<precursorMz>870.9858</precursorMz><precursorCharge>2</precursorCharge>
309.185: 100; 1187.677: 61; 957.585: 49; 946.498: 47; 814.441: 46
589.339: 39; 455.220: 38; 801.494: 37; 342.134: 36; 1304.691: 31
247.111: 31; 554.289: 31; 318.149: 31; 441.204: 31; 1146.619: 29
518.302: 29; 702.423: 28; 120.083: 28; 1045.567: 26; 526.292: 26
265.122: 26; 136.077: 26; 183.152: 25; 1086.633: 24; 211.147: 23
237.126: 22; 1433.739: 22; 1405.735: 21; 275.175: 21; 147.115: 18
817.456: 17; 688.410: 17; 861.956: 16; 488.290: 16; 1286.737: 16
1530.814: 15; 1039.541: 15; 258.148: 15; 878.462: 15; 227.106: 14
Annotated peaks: 147.115: y1 +K, 275.175: y2 +Q, 488.290: y4 +NV, 589.339: y5 +T, 702.423: y6 +I, 801.494: y7 +V, 957.585: y9 +GV, 1086.633: y10 +E, 1187.677: y11 +T, 1286.737: y12 +V, 1530.814: y14 +ED, 814.441: y15²⁺ +P, 211.147: b2 +LP, 455.220: b4 +ED, 554.289: b5 +V, 1039.541: b10, 258.148: y2-NH3, 183.152: a2, 526.292: a5, 227.106: int PE, 342.134: int PED, 441.204: int PEDV
Assignment: LPEDVTEGVVITNVQK
Reliability: 99%
PTMs: none
Chemical formula: C76H129N19O27
Calculated monoisotopic mass: 1739.9305 Da
Matched intensity: 54%
Bond coverage: 12 of 15
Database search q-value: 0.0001
From protein: Trypsin-like peptidase domain-containing protein (RAK27_14345, A0AAW9KCJ5)
Location: 444-459
Neutral mass: 1739.957 Da
Likely interfering peptide: YTATGTTVEEAVSNGLK [z=2] - 265.122: b2, 518.302: y5, 688.410: y7, 817.456: y8, 946.498: y9, 1045.567: y10, 1146.619: y11, 1304.691: y13, 1405.735: y14

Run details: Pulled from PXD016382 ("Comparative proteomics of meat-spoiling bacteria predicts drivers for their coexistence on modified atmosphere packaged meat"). Recorded for this sample: material: bacterial cells; medium: meat simulation medium; time: exponential growth phase. enzyme=trypsin. The measurements used Q Exactive HF-X as the mass spectrometer and HCD for fragmentation.